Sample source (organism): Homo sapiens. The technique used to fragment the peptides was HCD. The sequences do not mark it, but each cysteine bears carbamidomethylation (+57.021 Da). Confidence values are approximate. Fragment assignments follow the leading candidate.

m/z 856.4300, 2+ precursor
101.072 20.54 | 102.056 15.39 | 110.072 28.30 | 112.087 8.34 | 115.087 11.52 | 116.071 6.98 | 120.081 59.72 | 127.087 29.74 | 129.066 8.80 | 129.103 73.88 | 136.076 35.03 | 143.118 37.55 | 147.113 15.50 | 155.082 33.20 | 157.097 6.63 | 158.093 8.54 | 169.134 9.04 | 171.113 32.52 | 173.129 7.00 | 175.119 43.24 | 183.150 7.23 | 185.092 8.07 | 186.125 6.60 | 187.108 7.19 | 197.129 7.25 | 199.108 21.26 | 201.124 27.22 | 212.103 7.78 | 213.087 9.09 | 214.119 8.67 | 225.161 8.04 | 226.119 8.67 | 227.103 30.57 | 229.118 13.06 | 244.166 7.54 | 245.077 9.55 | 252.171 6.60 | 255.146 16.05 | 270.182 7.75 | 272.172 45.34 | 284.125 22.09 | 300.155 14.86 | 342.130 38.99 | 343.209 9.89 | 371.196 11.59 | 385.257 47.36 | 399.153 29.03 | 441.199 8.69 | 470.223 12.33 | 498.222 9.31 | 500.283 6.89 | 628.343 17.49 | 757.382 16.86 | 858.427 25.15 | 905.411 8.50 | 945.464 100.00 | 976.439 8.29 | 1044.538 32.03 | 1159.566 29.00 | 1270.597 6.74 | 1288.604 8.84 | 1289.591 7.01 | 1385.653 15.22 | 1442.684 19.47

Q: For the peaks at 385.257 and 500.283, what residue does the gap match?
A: The residue mass of aspartate (D) is 115.027, which matches the gap of 115.026.

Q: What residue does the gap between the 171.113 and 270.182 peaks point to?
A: Measured gap 99.069 versus residue mass 99.068: a match to valine (V).

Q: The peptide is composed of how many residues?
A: 16 residues in total.

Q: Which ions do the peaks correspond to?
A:
175.119 → y1
272.172 → y2
385.257 → y3
500.283 → y4
628.343 → y5
757.382 → y6
858.427 → y7
945.464 → y8
1044.538 → y9
1159.566 → y10
1288.604 → y11
1385.653 → y12
1442.684 → y13
171.113 → b2
270.182 → b3
158.093 → y1-17
255.146 → y2-17
1270.597 → y11-18
252.171 → b3-18
143.118 → a2
127.087 → int. GP-28
129.103 → int. VG-28
155.082 → int. GP
157.097 → int. VG
187.108 → int. VS
199.108 → int. PE-28
201.124 → int. DL-28
227.103 → int. PE
229.118 → int. DL
245.077 → int. ED
284.125 → int. GPE
342.130 → int. PED
399.153 → int. GPED
441.199 → int. PEDV
101.072 → immonium Q
102.056 → immonium E
112.087 → immonium R-17

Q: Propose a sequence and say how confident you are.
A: GLVGPEDVSTEQDLPR [99%]